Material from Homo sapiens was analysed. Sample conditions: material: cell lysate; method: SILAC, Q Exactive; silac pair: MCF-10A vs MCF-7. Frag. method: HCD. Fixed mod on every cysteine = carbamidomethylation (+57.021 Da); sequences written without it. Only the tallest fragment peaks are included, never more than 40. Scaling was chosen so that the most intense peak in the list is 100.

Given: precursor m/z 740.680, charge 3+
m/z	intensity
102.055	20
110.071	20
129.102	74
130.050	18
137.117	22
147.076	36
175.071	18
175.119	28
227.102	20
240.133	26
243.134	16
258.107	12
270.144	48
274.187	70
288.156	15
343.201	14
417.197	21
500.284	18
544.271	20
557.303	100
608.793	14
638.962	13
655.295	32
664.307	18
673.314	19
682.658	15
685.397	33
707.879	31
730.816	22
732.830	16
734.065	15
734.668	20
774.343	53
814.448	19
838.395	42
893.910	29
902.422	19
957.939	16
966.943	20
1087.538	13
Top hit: SSIEQKSN[Deamidated]EEGSEEKGPEVR
Reliability: 99%
Runners-up: none
Elemental formula: C89H146N26O40
Calculated mass: 2219.0190 Da
Cleavages seen: 14 of 19
From protein: 14-3-3 protein sigma (SFN, P31947)
Observed mass: 2219.018 Da
Residues whose order the peaks leave open: S7-N8, G11-E13, P17-E18
Peak labels: 102.06 -> immonium E | 147.08 -> a2 | 175.07 -> b2 | 175.12 -> y1 | 227.10 -> internal PE | 243.13 -> internal IE | 258.11 -> internal EQ | 270.14 -> b3-H2O | 274.19 -> y2 | 288.16 -> b3 | 343.20 -> y6^2 | 417.20 -> b4 | 500.28 -> y4 | 544.27 -> y10^2 | 557.30 -> y5 | 608.79 -> y11^2 | 664.31 -> y12-H2O^2 | 673.31 -> y12^2 | 682.66 -> y18^3 | 685.40 -> y6 | 734.67 -> precursor-H2O^3 | 774.34 -> y14^2 | 814.45 -> y7 | 838.40 -> y15^2 | 893.91 -> y16-NH3^2 | 902.42 -> y16^2 | 957.94 -> y17-H2O^2 | 966.94 -> y17^2 | 1087.54 -> y10